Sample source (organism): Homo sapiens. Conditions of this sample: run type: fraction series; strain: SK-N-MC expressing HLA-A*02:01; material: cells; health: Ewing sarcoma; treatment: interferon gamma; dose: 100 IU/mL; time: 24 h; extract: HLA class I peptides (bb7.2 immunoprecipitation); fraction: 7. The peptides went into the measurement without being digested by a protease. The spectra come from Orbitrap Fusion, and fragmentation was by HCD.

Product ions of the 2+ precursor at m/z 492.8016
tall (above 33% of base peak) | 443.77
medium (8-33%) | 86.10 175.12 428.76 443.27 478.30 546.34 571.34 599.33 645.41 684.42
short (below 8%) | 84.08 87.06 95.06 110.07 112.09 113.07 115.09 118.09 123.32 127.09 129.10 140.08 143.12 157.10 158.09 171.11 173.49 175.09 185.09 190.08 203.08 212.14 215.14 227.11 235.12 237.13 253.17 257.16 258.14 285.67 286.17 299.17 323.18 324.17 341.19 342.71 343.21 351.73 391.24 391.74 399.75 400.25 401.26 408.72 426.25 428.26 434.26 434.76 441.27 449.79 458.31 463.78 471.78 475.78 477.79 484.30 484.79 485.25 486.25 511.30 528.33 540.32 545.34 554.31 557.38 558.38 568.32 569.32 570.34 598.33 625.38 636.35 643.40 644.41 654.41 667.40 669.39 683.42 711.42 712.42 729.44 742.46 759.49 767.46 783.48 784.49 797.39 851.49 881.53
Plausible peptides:
  SPRSGLIRV - very strong
Chemical formula: C42H77N15O12
Calculated monoisotopic mass: 983.5876 Da
Precursor mass error: +1.0 ppm
Intensity explained: 19%
Bonds covered: 7 of 8
Organism: Homo sapiens
Precursor neutral mass: 983.589 Da
Marked peaks:
imm. L/I	86.10
imm. R-NH3	112.09
y1+	118.09
a2+	157.10
b2+	185.09
y2-NH3+	257.16
b3-H2O+	323.18
b3-NH3+	324.17
b3+	341.19
b8++	434.26
b5+	485.25
y5+	557.38
a6+	570.34
b6+	598.33
y6+	644.41
a7+	683.42
b7+	711.42
y7-NH3+	783.48